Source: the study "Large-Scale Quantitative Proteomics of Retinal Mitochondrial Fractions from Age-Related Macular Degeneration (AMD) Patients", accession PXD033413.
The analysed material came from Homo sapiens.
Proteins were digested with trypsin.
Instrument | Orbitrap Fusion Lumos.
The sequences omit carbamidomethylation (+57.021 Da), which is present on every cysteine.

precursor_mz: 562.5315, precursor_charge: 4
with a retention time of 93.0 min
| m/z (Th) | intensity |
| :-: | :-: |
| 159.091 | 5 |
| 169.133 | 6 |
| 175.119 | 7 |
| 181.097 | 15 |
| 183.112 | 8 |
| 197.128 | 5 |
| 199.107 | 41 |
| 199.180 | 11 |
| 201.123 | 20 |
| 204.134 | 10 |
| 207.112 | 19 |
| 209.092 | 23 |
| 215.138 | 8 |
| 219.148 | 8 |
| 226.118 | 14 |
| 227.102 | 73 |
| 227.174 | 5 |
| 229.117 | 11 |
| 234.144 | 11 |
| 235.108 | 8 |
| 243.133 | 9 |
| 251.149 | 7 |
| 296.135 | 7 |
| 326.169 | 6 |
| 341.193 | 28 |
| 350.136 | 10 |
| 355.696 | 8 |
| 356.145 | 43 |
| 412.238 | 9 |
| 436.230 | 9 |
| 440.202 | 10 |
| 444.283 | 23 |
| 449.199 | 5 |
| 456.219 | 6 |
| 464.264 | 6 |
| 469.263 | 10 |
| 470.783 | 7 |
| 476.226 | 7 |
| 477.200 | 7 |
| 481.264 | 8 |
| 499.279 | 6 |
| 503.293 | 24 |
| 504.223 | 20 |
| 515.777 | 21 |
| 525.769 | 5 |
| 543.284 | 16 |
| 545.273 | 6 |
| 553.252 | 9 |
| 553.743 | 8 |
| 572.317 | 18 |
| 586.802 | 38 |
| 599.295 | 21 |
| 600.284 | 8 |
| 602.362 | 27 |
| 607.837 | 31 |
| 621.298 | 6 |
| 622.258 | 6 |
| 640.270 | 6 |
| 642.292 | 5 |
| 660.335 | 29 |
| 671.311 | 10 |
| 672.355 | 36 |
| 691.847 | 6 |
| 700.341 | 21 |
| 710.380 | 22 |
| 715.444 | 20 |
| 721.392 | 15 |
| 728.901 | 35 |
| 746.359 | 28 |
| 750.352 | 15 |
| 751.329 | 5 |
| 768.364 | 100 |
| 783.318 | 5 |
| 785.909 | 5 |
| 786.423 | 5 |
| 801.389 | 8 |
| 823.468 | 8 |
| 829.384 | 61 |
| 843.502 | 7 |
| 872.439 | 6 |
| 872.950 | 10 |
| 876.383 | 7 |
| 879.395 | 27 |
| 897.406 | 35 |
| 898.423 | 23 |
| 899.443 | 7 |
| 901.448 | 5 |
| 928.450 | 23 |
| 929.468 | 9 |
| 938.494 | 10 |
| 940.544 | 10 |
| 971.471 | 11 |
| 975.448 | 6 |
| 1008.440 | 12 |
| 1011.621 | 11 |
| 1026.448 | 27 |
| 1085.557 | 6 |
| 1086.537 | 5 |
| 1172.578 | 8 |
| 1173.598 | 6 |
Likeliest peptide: (-18.01)-EPSAHPVEVFSFDLHEPLSK, tentative
Observed mass: 2246.097 Da
Assigned peaks:
* 181.097 = a2
* 209.092 = b2
* 234.144 = y2
* 296.135 = internal SAH
* 326.169 = internal PVE
* 350.136 = internal SFD
* 355.696 = y6^2
* 412.238 = y7^2
* 444.283 = y4
* 476.226 = a5
* 504.223 = b5
* 543.284 = y9^2
* 586.802 = y10^2
* 660.335 = y11^2
* 700.341 = b7
* 710.380 = y6
* 801.389 = a8
* 823.468 = y7
* 829.384 = b8
* 928.450 = b9
* 938.494 = y8
* 1085.557 = y9